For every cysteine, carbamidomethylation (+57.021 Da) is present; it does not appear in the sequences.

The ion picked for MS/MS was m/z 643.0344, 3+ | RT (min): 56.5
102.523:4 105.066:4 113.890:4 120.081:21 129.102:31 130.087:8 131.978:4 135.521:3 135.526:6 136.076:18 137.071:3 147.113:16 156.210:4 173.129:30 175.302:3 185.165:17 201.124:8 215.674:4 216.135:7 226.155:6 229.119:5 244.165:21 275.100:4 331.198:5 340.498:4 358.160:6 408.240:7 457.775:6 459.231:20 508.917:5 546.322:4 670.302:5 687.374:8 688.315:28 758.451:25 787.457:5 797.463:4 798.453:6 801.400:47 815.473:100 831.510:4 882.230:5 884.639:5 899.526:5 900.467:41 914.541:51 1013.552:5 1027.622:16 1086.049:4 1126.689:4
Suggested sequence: KSDIDEIVLVGGSTRIPK [secure, 99%]
Mods: none
Elemental formula: C84H147N23O28
Theoretical neutral mass: 1926.0786 Da
Intensity explained: 69%
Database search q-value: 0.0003
Source protein: Endoplasmic reticulum chaperone BiP (Hspa5, P20029)
Residues: 354-371
Observed mass: 1926.081 Da
Residues whose order the peaks leave open: K1-S2, D3-E6, G12-I16
Matched peaks: 147.11 y1, 244.17 y2, 758.45 y7, 815.47 y8, 408.24 y8^2+, 914.54 y9, 457.78 y9^2+, 1027.62 y10, 1126.69 y11, 216.14 b2, 688.32 b6, 801.40 b7, 900.47 b8, 1013.55 b9, 129.10 y1-18, 130.09 y1-17, 226.16 y2-18, 797.46 y8-18, 798.45 y8-17, 670.30 b6-18, 201.12 internal-DI-28, 229.12 internal-DI, 358.16 internal-IDE

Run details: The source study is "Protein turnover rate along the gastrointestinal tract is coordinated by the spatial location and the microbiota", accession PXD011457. Material from Mus musculus was analysed. Sample conditions: fraction: SAX fraction pH 3. Protein digestion was performed with trypsin. Fragmentation technique: HCD.